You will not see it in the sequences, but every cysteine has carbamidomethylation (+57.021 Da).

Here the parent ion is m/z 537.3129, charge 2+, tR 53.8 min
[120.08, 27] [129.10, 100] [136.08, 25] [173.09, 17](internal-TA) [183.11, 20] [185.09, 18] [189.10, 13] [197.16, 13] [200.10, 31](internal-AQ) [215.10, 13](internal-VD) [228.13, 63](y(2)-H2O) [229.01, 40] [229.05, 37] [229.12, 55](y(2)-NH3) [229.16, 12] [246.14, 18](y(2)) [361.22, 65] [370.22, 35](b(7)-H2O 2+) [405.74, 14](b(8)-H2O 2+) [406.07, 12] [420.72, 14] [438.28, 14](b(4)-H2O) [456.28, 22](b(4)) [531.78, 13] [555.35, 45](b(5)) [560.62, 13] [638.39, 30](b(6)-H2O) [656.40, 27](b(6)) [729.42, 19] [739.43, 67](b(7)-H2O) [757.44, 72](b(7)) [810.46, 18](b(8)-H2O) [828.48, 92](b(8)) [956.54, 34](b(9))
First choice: KLVDVTTAQV, probability 99%
Elemental formula: C47H84N12O16 | Theoretical neutral mass: 1072.6128 Da | Precursor mass error: -1.5 ppm | Share of listed intensity explained: 60% | Species: Homo sapiens

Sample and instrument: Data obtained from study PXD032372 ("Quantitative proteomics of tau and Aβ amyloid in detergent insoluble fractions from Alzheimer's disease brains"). Sample species: Homo sapiens. Experimental condition: material: frontal cortex; clinical group: Alzheimer's disease. The digestion used Lys-N. Which instrument and fragmentation? Orbitrap Eclipse and HCD.